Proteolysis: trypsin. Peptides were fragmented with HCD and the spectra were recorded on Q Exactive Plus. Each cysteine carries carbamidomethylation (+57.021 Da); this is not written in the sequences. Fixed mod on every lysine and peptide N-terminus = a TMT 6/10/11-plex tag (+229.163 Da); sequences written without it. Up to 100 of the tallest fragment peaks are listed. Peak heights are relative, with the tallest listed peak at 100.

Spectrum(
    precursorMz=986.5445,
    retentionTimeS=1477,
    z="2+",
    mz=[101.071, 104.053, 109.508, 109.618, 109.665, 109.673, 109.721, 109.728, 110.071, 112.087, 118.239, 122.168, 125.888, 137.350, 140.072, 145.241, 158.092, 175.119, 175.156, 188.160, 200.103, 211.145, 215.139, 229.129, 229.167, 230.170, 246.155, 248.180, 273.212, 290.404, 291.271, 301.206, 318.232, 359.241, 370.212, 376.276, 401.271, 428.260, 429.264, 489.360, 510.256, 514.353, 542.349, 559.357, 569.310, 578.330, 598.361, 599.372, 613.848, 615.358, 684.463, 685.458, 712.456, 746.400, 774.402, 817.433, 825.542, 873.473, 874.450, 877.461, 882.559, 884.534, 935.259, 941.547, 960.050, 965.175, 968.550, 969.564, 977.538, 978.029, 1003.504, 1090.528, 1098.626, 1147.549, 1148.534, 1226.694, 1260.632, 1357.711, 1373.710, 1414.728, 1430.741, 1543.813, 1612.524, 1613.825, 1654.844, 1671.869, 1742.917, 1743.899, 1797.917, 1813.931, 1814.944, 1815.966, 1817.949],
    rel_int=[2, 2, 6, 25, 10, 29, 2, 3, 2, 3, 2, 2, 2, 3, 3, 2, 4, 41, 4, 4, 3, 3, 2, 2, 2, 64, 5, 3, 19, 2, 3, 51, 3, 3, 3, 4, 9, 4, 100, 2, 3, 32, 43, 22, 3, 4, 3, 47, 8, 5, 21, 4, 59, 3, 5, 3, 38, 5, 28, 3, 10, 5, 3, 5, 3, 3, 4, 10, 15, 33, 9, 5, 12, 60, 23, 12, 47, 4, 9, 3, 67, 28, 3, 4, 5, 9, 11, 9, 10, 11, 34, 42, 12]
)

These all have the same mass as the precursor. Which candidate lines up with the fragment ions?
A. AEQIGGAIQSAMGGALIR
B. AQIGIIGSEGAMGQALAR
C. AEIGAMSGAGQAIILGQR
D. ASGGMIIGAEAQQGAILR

B

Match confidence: 0.99
Peak identities:
mz,ion
175.119,y(1) +R
246.155,y(2) +A
359.241,y(3) +L
615.358,y(6) +GQA
746.400,y(7) +M
817.433,y(8) +A
874.450,y(9) +G
1003.504,y(10) +E
1090.528,y(11) +S
1147.549,y(12) +G
1260.632,y(13) +I
1373.710,y(14) +I
1430.741,y(15) +G
1543.813,y(16) +I
1671.869,y(17) +Q
301.206,b(1) +A
429.264,b(2) +Q
542.349,b(3) +I
599.372,b(4) +G
712.456,b(5) +I
825.542,b(6) +I
882.559,b(7) +G
1098.626,b(9) +SE
1226.694,b(11) +GA
1357.711,b(12) +M
1414.728,b(13) +G
1613.825,b(15) +QA
158.092,y(1)-NH3
229.129,y(2)-NH3
1654.844,y(17)-NH3
273.212,a(1)
401.271,a(2)
514.353,a(3)
684.463,a(5)
977.538,precursor-H2O^2
978.029,precursor-NH3^2
200.103,internal QA
101.071,imm(Q)
104.053,imm(M)
112.087,imm(R-NH3)
230.170,whole tag